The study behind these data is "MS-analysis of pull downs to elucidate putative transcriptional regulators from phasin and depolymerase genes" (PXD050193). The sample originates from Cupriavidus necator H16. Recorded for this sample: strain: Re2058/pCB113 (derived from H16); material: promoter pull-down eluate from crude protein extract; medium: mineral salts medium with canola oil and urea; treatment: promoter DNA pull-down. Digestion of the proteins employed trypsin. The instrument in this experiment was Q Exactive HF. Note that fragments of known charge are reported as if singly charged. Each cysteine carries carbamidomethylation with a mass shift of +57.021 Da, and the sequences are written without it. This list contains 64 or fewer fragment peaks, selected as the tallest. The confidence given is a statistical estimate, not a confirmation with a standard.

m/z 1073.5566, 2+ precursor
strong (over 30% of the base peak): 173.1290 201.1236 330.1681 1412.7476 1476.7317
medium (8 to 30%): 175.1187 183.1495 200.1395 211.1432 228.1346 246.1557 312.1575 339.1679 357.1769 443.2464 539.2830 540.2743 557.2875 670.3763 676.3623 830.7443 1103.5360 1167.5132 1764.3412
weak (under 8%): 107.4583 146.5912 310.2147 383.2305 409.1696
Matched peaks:
y1	175.1187
y2	246.1557
y6	676.3623
y11	1167.5132
y14	1476.7317
b2	201.1236
b3	330.1681
b4	443.2464
b5	557.2875
b6	670.3763
y11-CH4SO	1103.5360
b3-H2O	312.1575
b5-H2O	539.2830
a2	173.1290
int(IP-CO)	183.1495
int(LN-CO)	200.1395
int(IP)	211.1432
int(LN)	228.1346
int(PLV)	310.2147
int(ELN-H2O)	339.1679
int(ELN)	357.1769
What it could be:
1) SIELNIPLVSAAM(ox)DTVTEAR (probable)
Modified residues: oxidation on M13 | Intensity explained: 82% | Bond coverage: 9 of 19 | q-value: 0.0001 | Organism: Cupriavidus necator | Measured neutral mass: 2145.099 Da | Order not fixed by the main ion series: S1-I2, P7-V9, S10-D14, T15-E18